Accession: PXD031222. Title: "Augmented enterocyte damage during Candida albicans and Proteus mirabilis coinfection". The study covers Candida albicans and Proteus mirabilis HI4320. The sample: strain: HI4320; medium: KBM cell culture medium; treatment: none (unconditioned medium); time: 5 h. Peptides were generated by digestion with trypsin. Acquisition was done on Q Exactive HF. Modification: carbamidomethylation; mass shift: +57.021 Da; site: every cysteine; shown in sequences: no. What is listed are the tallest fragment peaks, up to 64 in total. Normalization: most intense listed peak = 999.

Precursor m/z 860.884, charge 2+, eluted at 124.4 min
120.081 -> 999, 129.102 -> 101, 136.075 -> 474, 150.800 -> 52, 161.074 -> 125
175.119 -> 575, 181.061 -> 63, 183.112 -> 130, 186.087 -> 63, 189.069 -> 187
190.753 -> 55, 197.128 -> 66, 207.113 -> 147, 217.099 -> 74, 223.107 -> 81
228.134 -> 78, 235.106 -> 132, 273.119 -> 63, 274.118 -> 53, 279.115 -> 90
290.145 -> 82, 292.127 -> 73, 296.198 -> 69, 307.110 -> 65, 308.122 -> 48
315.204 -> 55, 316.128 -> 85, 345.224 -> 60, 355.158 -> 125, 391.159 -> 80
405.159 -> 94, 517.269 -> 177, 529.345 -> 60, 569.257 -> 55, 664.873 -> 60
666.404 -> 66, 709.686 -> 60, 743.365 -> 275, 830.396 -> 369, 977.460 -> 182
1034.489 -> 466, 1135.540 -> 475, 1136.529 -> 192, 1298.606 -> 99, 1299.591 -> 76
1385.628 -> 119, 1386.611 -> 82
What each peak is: y1+ +R = 175.119, y2+ +D = 290.145, y4+ +QV = 517.269, y6+ +PE = 743.365, y7+ +S = 830.396, y8+ +F = 977.460, y9+ +G = 1034.489, y10+ +T = 1135.540, y11+ +Y = 1298.606, y12+ +S = 1385.628, b2+ +GM = 189.069, y2-NH3+ = 273.119, b4-H2O+ = 405.159, a2+ = 161.074, internal FS-CO = 207.113, internal QV = 228.134, internal FS = 235.106, internal GFS-H2O = 274.118, internal MF = 279.115, internal GFS = 292.127, internal PEQ = 355.158, internal PEQVD = 569.257, immonium F = 120.081, immonium Y = 136.075
Likeliest peptide: GMFSYTGFSPEQVDR
Estimated probability: 0.99
Also possible: none
Modifications: none | Elemental formula: C76H109N19O25S | Share of listed intensity explained: 76% | Bonds covered: 11 of 14 | From protein: Aminotransferase (tyrB, B4EYI8) | Residues: 347-361 | Taxon: Proteus mirabilis